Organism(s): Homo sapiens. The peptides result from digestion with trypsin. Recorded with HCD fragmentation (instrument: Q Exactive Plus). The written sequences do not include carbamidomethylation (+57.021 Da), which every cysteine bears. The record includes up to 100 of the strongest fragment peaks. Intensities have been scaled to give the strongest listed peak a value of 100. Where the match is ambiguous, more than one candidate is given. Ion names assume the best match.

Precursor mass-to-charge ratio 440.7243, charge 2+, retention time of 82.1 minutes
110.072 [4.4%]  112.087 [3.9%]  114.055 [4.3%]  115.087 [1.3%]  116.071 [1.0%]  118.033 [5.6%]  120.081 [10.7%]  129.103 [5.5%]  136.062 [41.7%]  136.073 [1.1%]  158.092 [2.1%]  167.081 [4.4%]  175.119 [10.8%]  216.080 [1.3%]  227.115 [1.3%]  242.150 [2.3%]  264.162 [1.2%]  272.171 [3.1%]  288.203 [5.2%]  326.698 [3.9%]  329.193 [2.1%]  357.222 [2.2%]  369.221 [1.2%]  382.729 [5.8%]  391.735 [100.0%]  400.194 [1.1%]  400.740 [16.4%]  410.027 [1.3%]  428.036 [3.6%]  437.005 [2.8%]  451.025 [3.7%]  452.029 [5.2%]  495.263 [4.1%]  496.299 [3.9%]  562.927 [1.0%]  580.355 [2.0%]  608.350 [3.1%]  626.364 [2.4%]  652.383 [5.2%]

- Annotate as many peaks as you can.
  112.087 -> immonium R-NH3; 114.055 -> b_1; 158.092 -> y_1-NH3; 175.119 -> y_1; 242.150 -> a_3; 288.203 -> y_2; 357.222 -> y_3-H3PO4; 391.735 -> p-H3PO4++; 495.263 -> b_5-H3PO4; 608.350 -> b_6-H3PO4

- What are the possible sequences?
  * [Acetyl]-AGVRS[Phospho]LR: secure

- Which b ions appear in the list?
  b1.

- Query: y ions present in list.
  y1 and y2.